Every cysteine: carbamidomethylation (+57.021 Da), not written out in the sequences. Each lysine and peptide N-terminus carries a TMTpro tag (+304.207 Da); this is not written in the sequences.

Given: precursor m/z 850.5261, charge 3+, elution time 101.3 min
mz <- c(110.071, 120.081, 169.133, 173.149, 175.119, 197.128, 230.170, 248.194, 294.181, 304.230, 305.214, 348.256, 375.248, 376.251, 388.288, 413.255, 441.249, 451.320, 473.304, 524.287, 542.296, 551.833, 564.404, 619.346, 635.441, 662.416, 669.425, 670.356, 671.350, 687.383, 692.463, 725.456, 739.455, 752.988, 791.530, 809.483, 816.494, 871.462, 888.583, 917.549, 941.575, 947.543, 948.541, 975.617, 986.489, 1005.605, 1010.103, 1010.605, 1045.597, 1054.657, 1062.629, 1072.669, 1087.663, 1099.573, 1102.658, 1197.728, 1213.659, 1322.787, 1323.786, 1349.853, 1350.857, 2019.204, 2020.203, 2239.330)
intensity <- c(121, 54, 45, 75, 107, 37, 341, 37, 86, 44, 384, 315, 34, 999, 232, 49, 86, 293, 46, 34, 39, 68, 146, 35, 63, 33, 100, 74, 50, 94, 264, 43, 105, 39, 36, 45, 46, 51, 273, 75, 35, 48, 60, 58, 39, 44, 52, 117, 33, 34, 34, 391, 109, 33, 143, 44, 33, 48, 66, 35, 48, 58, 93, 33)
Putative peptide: APPVFTQKPSPVGALK
Confidence: 99%
Intensity explained: 64%
Backbone bonds with an ion: 14 of 15
Protein: Titin (TTN, Q8WZ42)
Precursor neutral mass: 2548.556 Da
Order taken from the database: P3-V4
Fragment assignments: imm(F) 120.08, int. PV-CO 169.13, int. PV 197.13, int. PPV 294.18, cleaved tag 305.21, a1 348.26, b1 376.25, int. PPVF 441.25, y1 451.32, b2 473.30, int. PPVFT 542.30, y2 564.40, y3 635.44, int. TQK 662.42, b4 669.43, int. PPVFTQ 670.36, y4 692.46, b8++ 739.46, y9++ 752.99, y5 791.53, int. FTQK 809.48, b5 816.49, y6 888.58, b6 917.55, y7 975.62, int. PVFTQK 1005.61, b7 1045.60, y8-H2O 1054.66, y8 1072.67, y15++ 1087.66

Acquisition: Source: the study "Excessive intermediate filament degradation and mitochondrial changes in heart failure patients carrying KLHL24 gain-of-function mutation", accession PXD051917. The sample analysed here came from Homo sapiens. Cardiomyocytes were lysed in SDS, reduced, alkylated, digested with trypsin, labelled with TMTpro, pooled and split into 20 high-pH fractions. FFPE heart tissue was digested label-free. Both were run on nanoLC C18 with Orbitrap Exploris 480 DDA. Digestion enzyme: trypsin. Fragmentation: HCD; instrument: Orbitrap Exploris 480.